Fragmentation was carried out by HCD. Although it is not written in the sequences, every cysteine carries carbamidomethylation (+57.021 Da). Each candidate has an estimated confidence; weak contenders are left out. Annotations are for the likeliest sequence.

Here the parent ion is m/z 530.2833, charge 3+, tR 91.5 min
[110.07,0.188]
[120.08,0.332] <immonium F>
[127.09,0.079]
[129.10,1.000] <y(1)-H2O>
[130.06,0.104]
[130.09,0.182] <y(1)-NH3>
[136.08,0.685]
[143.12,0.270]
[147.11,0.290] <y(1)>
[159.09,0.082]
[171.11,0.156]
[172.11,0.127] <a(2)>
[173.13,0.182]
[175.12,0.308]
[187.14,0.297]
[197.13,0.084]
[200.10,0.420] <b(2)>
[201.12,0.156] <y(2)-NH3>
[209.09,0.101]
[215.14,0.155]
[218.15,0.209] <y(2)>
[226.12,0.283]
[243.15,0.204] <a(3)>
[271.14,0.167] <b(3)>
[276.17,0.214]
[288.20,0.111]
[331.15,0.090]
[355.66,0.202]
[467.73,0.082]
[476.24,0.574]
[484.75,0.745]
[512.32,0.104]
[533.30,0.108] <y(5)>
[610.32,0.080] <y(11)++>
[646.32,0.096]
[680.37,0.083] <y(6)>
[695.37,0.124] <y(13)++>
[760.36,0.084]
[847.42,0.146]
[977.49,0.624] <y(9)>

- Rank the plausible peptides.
  [+43.0058]-GVAVNKPAEFTVDAK (prob. 99%)

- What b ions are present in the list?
  b2 and b3.

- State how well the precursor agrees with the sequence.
  Calculated m/z 530.2825 implies an error of +1.5 ppm.

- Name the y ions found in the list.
  y1, y2, y5, y6, y9, y11 and y13.

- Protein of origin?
  Filamin-A (FLNA, P21333), residues 686 to 700.